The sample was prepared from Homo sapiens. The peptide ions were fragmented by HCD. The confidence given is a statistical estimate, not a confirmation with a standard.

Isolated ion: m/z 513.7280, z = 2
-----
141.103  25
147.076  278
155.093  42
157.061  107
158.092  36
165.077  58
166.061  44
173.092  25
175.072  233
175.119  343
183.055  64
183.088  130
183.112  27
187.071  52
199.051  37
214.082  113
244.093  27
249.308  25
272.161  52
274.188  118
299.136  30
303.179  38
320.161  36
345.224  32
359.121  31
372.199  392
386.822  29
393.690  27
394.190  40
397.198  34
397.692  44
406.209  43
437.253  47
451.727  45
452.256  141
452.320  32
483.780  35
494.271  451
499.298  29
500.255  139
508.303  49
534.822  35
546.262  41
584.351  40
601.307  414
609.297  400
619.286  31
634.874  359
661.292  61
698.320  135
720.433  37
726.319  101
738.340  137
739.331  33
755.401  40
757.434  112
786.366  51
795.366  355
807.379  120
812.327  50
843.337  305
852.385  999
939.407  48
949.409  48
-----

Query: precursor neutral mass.
Neutral mass: 1025.441 Da; formula: (m/z − 1.00728) × 2.

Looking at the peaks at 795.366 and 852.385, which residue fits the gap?
The spacing of 57.019 matches glycine (G), whose residue mass is 57.021.

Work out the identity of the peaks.
a2 at 147.076, b2-H2O at 157.061, y1-NH3 at 158.092, b2 at 175.072, y1 at 175.119, internal-GE at 187.071, b3-H2O at 214.082, internal-GGE at 244.093, y2 at 274.188, internal-GYV at 320.161, internal-GGED at 359.121, y3 at 437.253, y4 at 494.271, y5 at 609.297, y6 at 738.340, y7 at 795.366, y8 at 852.385, y9 at 939.407

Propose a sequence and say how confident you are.
SSGGEDGYVR
Confidence in the match: 99%